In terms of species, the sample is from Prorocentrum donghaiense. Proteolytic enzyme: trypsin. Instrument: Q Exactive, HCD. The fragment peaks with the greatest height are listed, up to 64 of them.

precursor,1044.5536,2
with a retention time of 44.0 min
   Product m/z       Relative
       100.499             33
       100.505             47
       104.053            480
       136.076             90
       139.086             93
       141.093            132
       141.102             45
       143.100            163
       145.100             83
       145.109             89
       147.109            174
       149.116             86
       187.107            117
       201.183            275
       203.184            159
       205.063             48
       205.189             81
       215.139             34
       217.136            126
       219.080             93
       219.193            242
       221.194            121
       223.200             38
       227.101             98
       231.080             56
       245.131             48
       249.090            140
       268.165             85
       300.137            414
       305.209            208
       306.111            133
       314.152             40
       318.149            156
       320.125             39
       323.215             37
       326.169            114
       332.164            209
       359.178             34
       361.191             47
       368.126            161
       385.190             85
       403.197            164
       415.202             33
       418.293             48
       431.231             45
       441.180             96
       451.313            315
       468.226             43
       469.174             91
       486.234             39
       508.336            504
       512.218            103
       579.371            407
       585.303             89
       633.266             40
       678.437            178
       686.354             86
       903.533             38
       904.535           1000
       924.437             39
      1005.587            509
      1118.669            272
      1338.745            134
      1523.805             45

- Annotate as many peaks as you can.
  451.31 -> y1, 508.34 -> y2, 579.37 -> y3, 678.44 -> y4, 904.54 -> y6, 1005.59 -> y7, 1118.67 -> y8, 1338.75 -> y10, 187.11 -> b2, 318.15 -> b3, 431.23 -> b4, 300.14 -> b3-H2O, 585.30 -> b6-H2O, 686.35 -> b7-CH4SO, 205.06 -> int. M(ox)G, 215.14 -> int. IT, 217.14 -> int. ML-CO, 219.08 -> int. SM, 227.10 -> int. PE, 231.08 -> int. TM(ox)-H2O, 245.13 -> int. ML, 249.09 -> int. TM(ox), 306.11 -> int. TM(ox)G, 314.15 -> int. SML-H2O, 320.13 -> int. ATM(ox), 326.17 -> int. PEV, 332.16 -> int. SML, 368.13 -> int. M(ox)GY, 403.20 -> int. SMLA, 469.17 -> int. TM(ox)GY, 104.05 -> imm(M), 136.08 -> imm(Y), 305.21 -> cleaved tag

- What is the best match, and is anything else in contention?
  VSMLATM(ox)GYITPEVAGK(itraq8), probability 0.99

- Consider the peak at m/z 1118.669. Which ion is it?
  The peak at m/z 1118.669 is y8: the last 8 residues (ITPEVAGK), charge 1+.